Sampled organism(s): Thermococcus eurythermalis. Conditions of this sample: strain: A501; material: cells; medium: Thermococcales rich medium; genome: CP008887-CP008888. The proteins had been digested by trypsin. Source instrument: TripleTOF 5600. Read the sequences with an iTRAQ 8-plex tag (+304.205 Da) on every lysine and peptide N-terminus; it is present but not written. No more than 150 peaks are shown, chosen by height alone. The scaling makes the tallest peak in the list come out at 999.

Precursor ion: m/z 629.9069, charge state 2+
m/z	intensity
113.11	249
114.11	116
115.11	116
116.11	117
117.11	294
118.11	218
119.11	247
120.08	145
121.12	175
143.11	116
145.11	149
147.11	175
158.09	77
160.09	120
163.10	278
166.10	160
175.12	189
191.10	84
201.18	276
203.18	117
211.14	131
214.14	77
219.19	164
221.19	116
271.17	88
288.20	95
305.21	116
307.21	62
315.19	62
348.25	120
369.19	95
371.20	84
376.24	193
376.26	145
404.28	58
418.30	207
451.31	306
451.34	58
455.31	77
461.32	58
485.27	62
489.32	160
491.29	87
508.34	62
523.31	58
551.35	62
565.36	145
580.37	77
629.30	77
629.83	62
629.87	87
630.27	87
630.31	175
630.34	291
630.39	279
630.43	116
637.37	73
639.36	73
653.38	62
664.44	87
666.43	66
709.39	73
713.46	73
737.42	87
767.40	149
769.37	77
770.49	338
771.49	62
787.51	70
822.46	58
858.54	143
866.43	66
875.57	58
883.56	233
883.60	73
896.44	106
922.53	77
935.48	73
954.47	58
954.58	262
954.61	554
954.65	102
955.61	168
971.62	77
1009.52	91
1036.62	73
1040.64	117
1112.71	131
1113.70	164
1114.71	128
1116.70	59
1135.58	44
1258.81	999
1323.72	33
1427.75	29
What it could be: {"ALGGLAALLR": "very high, 99%"}
Mods: only the fixed ones
Formula: C50[13C]7H103N16[15N]O14
Bonds covered: 7 of 9
Source protein: Protein pelota homolog (pelA, A0A097QVE0)
Species: Thermococcus eurythermalis
Neutral mass: 1257.799 Da
Order not fixed by the main ion series: G4-A6
Annotated peaks:
* 1258.81 = precursor
* 770.49 = y_8
* 117.11 = reporter
* 113.11 = reporter
* 119.11 = reporter
* 883.56 = y_9
* 118.11 = reporter
* 175.12 = y_1
* 121.12 = reporter
* 858.54 = b_7
* 348.25 = a_1
* 116.11 = reporter
* 114.11 = reporter
* 115.11 = reporter
* 305.21 = cleaved tag
* 288.20 = y_2
* 271.17 = y_2-NH3
* 971.62 = b_8
* 158.09 = y_1-NH3
* 713.46 = y_7
* 787.51 = b_6
* 771.49 = y_8 13C